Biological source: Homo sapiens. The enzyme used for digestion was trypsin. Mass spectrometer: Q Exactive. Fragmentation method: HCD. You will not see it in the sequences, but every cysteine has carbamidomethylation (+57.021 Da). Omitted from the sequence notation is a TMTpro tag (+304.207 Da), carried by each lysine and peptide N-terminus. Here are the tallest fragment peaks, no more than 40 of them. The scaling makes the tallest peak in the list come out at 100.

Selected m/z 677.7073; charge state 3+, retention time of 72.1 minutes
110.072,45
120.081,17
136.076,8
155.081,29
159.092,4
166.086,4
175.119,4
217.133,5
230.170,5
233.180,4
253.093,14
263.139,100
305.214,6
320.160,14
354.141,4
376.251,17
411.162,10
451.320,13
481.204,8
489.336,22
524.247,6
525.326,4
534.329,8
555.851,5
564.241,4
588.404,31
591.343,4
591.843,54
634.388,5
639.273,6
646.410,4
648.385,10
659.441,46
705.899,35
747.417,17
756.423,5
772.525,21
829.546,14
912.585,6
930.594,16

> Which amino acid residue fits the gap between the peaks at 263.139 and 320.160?
The gap amounts to 57.021; the matching residue is glycine (G) at residue mass 57.021.

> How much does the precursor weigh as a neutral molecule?
It comes to 2030.100 Da, via (m/z − 1.00728) × 3.

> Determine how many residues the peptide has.
Length: 17 residues.

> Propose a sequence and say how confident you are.
ALVAIGTHDLDTLSGPF, probability 0.99

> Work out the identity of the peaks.
110.072 → immonium H
120.081 → immonium F
155.081 → internal GP
166.086 → y1
253.093 → internal HD
263.139 → y2
305.214 → cleaved tag
320.160 → y3
354.141 → internal THD
376.251 → b1
411.162 → internal GTHD
481.204 → internal HDLD
489.336 → b2
525.326 → b8-H2O++
534.329 → b8++
588.404 → b3
591.843 → b9++
648.385 → b10++
659.441 → b4
705.899 → b11++
747.417 → b12-H2O++
756.423 → b12++
772.525 → b5
829.546 → b6
912.585 → b7-H2O
930.594 → b7